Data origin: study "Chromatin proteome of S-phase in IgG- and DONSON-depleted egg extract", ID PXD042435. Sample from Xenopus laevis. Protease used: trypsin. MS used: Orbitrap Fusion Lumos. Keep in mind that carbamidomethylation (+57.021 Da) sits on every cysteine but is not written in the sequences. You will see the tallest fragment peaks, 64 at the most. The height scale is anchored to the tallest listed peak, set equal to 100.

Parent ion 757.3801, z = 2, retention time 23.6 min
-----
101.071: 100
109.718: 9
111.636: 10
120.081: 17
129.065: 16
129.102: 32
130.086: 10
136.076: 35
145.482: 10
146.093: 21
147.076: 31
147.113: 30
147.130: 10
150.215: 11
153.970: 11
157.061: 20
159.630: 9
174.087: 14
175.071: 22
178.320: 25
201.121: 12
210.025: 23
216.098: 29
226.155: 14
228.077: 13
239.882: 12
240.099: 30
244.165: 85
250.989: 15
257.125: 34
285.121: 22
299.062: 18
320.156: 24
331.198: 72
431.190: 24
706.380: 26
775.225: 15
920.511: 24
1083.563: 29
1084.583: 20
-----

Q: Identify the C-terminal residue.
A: Lysine (K).

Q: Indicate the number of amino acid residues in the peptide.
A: The peptide is 13 residues long.

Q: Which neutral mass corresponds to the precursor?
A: Neutral mass: 1512.746 Da; formula: (m/z − 1.00728) × 2.

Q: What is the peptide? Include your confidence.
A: SSQQYTLDFLSPK
ID confidence: near certain, 99%

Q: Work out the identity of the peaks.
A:
y1 +K 147.113
y2 +P 244.165
y3 +S 331.198
y6 +DFL 706.380
y8 +TL 920.511
y9 +Y 1083.563
b2 +SS 175.071
b4 +QQ 431.190
y1-H2O 129.102
y1-NH3 130.086
y2-H2O 226.155
b2-H2O 157.061
b3-H2O 285.121
a2 147.076
int(SQ) 216.098
int(QQ) 257.125
Imm-Q 101.071
Imm-F 120.081
Imm-Y 136.076